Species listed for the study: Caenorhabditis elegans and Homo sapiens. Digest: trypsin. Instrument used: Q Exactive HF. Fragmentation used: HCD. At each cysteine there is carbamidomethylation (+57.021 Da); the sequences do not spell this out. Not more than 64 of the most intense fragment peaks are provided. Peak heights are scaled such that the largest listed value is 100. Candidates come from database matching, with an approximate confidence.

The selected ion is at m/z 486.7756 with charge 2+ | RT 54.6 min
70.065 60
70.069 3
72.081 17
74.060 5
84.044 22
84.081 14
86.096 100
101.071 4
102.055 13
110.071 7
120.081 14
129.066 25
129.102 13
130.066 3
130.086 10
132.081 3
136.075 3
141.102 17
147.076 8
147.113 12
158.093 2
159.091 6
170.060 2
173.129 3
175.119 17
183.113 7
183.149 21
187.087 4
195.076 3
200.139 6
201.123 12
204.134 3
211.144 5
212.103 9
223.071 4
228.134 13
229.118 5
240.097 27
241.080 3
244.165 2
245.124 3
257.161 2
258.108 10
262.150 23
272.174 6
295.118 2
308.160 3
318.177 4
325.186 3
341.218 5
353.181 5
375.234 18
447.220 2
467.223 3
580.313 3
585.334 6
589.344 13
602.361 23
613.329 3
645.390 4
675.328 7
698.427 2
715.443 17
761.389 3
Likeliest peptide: EQLNLLSR
Assignment confidence: near certain, 98%
Mods: none
Molecular formula: C41H73N13O14
Calculated monoisotopic mass: 971.5400 Da
Precursor error: -3.4 ppm
Backbone bonds with an ion: 5 of 7
Source protein: Golgin subfamily B member 1 (GOLGB1, Q14789)
Residues: 933-940
Residues the ladder does not order: E1-Q2, N4-L5
Annotated peaks:
84.044	imm. E-H2O
86.096	imm. L/I
101.071	imm. Q
102.055	a1+
158.093	y1-NH3+
173.129	int(LS-CO)
175.119	y1+
183.113	int(LS-H2O)
200.139	int(LN-CO)
201.123	int(LS)
228.134	int(LN)
240.097	b2-H2O+
241.080	b2-NH3+
245.124	y2-NH3+
258.108	b2+
262.150	y2+
341.218	int(LNL)
353.181	b3-H2O+
375.234	y3+
467.223	b4-H2O+
580.313	b5-H2O+
585.334	y5-NH3+
602.361	y5+
715.443	y6+